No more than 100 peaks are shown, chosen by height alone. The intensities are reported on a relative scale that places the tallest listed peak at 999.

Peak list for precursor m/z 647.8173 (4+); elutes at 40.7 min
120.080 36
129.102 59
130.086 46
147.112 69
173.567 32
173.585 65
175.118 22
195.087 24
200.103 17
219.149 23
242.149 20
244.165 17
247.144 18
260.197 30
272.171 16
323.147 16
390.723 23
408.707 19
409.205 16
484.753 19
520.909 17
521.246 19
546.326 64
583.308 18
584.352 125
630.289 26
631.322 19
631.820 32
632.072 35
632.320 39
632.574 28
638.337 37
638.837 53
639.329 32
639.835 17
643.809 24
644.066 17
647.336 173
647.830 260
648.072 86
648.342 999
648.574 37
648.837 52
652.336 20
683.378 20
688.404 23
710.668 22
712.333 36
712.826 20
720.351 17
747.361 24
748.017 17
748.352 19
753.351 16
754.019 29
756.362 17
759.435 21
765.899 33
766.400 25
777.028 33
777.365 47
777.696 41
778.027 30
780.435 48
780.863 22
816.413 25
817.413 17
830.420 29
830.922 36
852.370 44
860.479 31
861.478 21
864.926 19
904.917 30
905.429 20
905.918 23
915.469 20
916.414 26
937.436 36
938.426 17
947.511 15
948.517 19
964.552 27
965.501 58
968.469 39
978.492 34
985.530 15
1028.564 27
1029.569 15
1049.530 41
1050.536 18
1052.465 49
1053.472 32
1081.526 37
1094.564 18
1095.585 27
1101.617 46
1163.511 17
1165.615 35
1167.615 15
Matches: {"TSNRPLM(+15.99)VIHHLDEC(+45.99)PHSQALK": "high, 99%"}
Modified residues: oxidation on M7 and methylthio (MMTS) blocking on C15; Chemical formula: C109H178N34O33S3; Theoretical neutral mass: 2587.2458 Da; Precursor error: -2.2 ppm; Explained intensity: 28%; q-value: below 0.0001; Source protein: Anterior gradient protein 2 homolog (Agr2, O88312); Residues: 67-88; Species: Mus musculus; Residues the ladder does not order: T1-M7, L12-D13
Labelled peaks: 147.112 y1, 260.197 y2, 546.326 y5, 683.378 y6, 780.435 y7, 390.723 y7++, 643.809 y11++, 712.333 y12++, 780.863 y13++, 520.909 y13+++, 816.413 b7, 408.707 b7++, 915.469 b8, 1028.564 b9, 1165.615 b10, 583.308 b10++, 765.899 b13++, 830.420 b14++, 904.917 b15++, 710.668 b18+++, 753.351 b19+++, 777.028 b20+++, 129.102 y1-H2O, 130.086 y1-NH3, 652.336 b6-NH3, 1101.617 b10-CH4SO, 631.820 precursor-CH4SO++++, 521.246 internal PHSQA, 409.205 b7++ 13C, 632.072 precursor-CH4SO++++ 13C, 632.320 precursor-CH4SO++++ 13C2, 632.574 precursor-CH4SO++++ 13C3, 766.400 b13++ 13C, 777.365 b20+++ 13C, 777.696 b20+++ 13C2, 778.027 b20+++ 13C3, 817.413 b7 13C, 830.922 b14++ 13C, 1029.569 b9 13C

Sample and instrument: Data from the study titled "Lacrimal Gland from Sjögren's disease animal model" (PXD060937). Sample organism: Mus musculus. Sample details: material: lacrimal gland; strain: BALB/c; health: healthy control; time: 38 weeks of age; extract: urea lysate, S-Trap tryptic digest. The digestion used trypsin. Instrument: Orbitrap Fusion ETD; fragmentation: HCD.